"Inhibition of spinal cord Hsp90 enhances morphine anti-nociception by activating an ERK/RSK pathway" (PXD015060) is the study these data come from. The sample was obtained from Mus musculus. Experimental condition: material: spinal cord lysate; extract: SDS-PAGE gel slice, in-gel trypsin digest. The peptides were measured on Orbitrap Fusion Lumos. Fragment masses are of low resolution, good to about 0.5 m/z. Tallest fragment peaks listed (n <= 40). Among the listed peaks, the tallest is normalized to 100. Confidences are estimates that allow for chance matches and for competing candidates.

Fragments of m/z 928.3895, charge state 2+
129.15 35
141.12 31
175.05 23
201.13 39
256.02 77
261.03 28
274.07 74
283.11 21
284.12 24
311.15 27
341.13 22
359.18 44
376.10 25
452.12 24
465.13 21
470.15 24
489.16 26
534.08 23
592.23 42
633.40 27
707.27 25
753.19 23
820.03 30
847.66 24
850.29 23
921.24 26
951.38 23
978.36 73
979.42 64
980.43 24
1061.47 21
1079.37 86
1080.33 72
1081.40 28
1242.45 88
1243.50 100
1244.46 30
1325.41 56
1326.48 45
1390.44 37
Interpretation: GT[Phospho]DIM[Oxidation]YTGTLDCWRK, 50%; or GTDIM[Oxidation]YT[Phospho]GTLDCWRK, 35%; or GTDIM[Oxidation]Y[Phospho]TGTLDCWRK, 15%
The fragments leave the site open.
Source protein: ADP/ATP translocase 2 (Slc25a5, P51881)
Residues: 246-260
Neutral mass: 1854.764 Da
Identified fragments under the best match: 256.02 b3-H3PO4, 452.12 y7-H2O^2, 489.16 y3, 592.23 y4, 707.27 y5, 921.24 y7, 978.36 y8, 1061.47 y9-H2O, 1079.37 y9, 1080.33 y9 13C, 1242.45 y10